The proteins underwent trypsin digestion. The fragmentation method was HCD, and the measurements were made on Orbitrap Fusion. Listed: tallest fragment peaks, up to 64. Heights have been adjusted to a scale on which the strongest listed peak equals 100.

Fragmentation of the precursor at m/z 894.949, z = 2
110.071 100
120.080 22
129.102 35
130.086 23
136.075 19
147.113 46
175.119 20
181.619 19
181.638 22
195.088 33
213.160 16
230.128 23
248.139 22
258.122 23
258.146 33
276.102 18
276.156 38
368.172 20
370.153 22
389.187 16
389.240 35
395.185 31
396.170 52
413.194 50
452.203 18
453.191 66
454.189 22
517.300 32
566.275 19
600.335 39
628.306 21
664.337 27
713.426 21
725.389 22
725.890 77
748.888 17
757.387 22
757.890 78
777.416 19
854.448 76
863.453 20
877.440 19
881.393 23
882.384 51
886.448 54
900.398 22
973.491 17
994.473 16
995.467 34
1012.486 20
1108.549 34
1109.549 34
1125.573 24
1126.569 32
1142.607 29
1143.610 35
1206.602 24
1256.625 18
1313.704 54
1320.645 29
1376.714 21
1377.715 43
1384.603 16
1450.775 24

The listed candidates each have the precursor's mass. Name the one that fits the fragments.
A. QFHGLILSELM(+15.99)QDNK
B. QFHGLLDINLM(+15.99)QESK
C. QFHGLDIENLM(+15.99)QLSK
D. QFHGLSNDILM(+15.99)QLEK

D. Matched b and y ions per candidate: 5 for A, 5 for B, 5 for C and 12 for D.

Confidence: 0.99
Peaks accounted for:
110.071,immonium H
120.080,immonium F
129.102,y1-18
130.086,y1-17
147.113,y1
195.088,internal HG
248.139,a2
258.122,b2-18
258.146,y2-18
276.102,internal M(+15.99)Q
276.156,y2
389.187,internal LM(+15.99)Q
389.240,y3
395.185,b3-18
396.170,b3-17
413.194,b3
452.203,b4-18
453.191,b4-17
517.300,y4
566.275,b5-17
600.335,y5-64
664.337,y5
757.387,b13^2
777.416,y6
881.393,b8-18
882.384,b8-17
886.448,precursor-17^2
994.473,b9-18
995.467,b9-17
1012.486,b9
1108.549,b10-17
1109.549,b10-17 iso1
1125.573,b10
1126.569,b10 iso1
1142.607,y10-64
1143.610,y10-64 iso1
1206.602,y10
1376.714,y12